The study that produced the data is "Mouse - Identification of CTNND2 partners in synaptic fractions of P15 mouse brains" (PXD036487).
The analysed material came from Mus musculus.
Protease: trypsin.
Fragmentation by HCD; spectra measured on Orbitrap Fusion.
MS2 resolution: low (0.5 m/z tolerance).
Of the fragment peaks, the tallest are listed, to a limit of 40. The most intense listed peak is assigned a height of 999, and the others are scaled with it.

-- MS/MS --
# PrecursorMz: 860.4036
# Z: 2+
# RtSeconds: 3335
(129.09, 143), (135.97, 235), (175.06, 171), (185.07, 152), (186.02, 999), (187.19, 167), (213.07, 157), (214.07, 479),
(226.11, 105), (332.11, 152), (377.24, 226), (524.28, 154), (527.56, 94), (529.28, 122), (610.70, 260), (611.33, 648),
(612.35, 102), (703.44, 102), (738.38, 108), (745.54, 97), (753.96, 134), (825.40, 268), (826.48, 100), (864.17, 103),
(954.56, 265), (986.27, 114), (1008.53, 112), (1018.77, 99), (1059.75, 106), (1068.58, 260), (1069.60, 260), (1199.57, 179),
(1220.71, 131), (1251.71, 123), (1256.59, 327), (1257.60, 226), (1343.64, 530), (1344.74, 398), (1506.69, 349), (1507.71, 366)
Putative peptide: NVYSGMNESTLSYVR, 99%
Mass error: -0.4 ppm
Matched intensity: 63%
Taxon: Mus musculus
Neutral mass: 1718.793 Da
Fragment assignments: 186.02 (a2) | 1343.64 (y12) | 214.07 (b2) | 1344.74 (y12 isotope) | 1507.71 (y13 isotope) | 1506.69 (y13) | 1256.59 (y11) | 825.40 (y7) | 954.56 (y8) | 1068.58 (y9) | 135.97 (imm Y) | 1257.60 (y11 isotope) | 377.24 (b3) | 1199.57 (y10) | 175.06 (y1) | 524.28 (y4) | 753.96 (y13²⁺) | 738.38 (y6) | 826.48 (y7 isotope)